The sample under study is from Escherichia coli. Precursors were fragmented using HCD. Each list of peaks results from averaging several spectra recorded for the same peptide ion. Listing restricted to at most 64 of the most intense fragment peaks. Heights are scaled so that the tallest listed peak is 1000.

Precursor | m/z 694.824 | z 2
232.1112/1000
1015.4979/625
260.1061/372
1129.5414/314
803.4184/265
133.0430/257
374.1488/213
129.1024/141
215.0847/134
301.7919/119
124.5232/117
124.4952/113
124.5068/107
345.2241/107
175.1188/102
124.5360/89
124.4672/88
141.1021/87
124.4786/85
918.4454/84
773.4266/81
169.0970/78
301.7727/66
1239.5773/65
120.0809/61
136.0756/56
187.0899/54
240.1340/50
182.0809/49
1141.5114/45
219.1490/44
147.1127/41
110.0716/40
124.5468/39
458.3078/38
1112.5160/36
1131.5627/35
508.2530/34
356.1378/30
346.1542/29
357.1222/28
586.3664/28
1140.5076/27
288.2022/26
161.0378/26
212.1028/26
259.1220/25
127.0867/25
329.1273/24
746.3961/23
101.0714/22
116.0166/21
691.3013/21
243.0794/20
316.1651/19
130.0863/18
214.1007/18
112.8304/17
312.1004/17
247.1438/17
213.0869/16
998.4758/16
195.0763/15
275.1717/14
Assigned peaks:
- y1, 175.1188
- y2, 288.2022
- y3, 345.2241
- y4, 458.3078
- y5, 586.3664
- y6, 746.3961
- y7, 803.4184
- y8, 918.4454
- y9, 1015.4979
- y9(2+), 508.2530
- y10, 1129.5414
- b2, 260.1061
- b3, 374.1488
- y9-NH3, 998.4758
- y10-NH3, 1112.5160
- b3-H2O, 356.1378
- b3-NH3, 357.1222
- a1, 133.0430
- a2, 232.1112
- a3, 346.1542
- internal NP, 212.1028
- internal PD, 213.0869
- immonium Q, 101.0714
Putative peptide: C[Carbamidomethyl]VNPDGC[Carbamidomethyl]QLGLR 99%
Modifications: carbamidomethylation on C1 and carbamidomethylation on C7 | Backbone bonds with an ion: 10 of 11